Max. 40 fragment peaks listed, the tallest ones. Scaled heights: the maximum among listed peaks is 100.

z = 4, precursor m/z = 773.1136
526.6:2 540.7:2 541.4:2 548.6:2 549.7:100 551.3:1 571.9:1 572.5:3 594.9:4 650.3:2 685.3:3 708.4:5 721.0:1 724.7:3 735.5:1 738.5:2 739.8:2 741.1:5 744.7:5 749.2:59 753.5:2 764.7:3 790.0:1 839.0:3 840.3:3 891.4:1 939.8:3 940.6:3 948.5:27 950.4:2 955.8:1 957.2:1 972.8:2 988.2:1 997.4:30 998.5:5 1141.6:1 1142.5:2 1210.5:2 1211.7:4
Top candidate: [TMT6plex]-GGSSEELHDS[Phospho]PRDNSDPAK[TMT6plex]PGNER [0.75] / [TMT6plex]-GGS[Phospho]SEELHDSPRDNSDPAK[TMT6plex]PGNER [0.05] / [TMT6plex]-GGSS[Phospho]EELHDSPRDNSDPAK[TMT6plex]PGNER [0.05]
The doubt is over which residue is modified.
Protein: Hepatoma-derived growth factor-related protein 2 (Hdgfl2, Q3UMU9)
Residues: 626-649
Taxon: Mus musculus
Precursor neutral mass: 3088.425 Da
Peak annotations for the first candidate:
526.6 2 none
540.7 2 none
541.4 2 none
548.6 2 none
549.7 100 y8++
551.3 1 none
571.9 1 none
572.5 3 none
594.9 4 y14+++
650.3 2 none
685.3 3 none
708.4 5 none
721.0 1 none
724.7 3 none
735.5 1 none
738.5 2 none
739.8 2 none
741.1 5 none
744.7 5 none
749.2 59 none
753.5 2 none
764.7 3 y12++
790.0 1 none
839.0 3 b13++
840.3 3 none
891.4 1 none
939.8 3 none
940.6 3 none
948.5 27 none
950.4 2 none
955.8 1 none
957.2 1 none
972.8 2 none
988.2 1 none
997.4 30 none
998.5 5 none
1141.6 1 none
1142.5 2 none
1210.5 2 none
1211.7 4 none

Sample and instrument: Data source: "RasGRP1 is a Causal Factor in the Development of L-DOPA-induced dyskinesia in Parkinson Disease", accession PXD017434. The analysed material came from Mus musculus. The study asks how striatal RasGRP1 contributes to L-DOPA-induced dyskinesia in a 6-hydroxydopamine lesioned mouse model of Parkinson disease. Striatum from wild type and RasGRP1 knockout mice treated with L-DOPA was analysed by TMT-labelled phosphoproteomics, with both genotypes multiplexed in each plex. The sample: material: striatum; treatment: L-DOPA; extract: phosphopeptide enrichment (Fe-NTA). Proteins were cut into peptides with trypsin. The instrument was Orbitrap Fusion, and the fragmentation method was CID. Fragments were measured at unit resolution, so match them within 0.5 m/z.